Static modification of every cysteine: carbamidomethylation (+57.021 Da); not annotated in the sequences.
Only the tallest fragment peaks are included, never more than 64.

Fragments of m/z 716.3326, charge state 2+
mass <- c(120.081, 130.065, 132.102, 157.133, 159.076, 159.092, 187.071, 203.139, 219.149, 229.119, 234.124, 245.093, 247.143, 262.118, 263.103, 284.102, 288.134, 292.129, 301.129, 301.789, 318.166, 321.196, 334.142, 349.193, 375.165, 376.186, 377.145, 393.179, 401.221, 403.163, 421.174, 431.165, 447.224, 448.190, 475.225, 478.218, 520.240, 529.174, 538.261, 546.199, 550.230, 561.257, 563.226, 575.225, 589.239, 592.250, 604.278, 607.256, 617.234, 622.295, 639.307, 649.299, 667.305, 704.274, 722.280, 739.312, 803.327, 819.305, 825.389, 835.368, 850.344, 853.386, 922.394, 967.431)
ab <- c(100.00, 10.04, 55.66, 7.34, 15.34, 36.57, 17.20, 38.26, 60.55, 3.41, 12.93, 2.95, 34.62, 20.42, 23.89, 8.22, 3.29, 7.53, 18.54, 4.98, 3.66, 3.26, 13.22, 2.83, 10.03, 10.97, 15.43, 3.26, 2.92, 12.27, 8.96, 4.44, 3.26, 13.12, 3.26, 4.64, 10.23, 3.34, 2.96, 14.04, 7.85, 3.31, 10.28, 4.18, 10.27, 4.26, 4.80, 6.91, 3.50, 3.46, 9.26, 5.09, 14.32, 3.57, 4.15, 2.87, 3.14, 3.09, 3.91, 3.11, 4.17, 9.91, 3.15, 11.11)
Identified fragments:
y1: 132.102
y2: 203.139
y3: 318.166
b2: 247.143
b3: 376.186
b5: 520.240
b6: 667.305
b7: 853.386
b8: 967.431
y4-H2O: 447.224
b6-H2O: 649.299
b7-H2O: 835.368
a2: 219.149
a7: 825.389
internal DA-CO: 159.076
internal DA: 187.071
internal VE: 229.119
internal NF-CO: 234.124
internal NF: 262.118
internal FD: 263.103
internal SGF: 292.129
internal WN: 301.129
internal FDA: 334.142
internal NFD: 377.145
internal ESGF: 421.174
internal WNFD: 563.226
imm F: 120.081
imm W: 159.092
Suggested sequence: FVESGFWNFDAL
Posterior probability: 99%
Mods: none
Monoisotopic mass: 1430.6507 Da
Mass error: -0.0 ppm
Intensity explained: 74%
Cleavages seen: 9 of 11
Precursor neutral mass: 1430.651 Da
Peptide ends: one end was not made by the enzyme

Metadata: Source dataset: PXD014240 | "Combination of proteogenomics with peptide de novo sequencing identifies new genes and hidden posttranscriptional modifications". Organism: Sordaria macrospora. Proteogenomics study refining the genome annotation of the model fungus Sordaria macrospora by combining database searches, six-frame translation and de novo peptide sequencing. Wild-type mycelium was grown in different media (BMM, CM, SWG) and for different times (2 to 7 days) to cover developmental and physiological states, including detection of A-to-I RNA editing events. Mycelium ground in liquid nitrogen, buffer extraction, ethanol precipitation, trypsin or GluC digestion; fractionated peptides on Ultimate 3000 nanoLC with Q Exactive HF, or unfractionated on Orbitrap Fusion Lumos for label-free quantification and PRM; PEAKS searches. Sample details: strain: R19027 (wild type); genotype: wild type; genome: PRJNA391581; material: mycelium; time: 7 days; medium: BMM liquid medium; method: trypsin digestion, pH 8. The proteins had been digested by trypsin.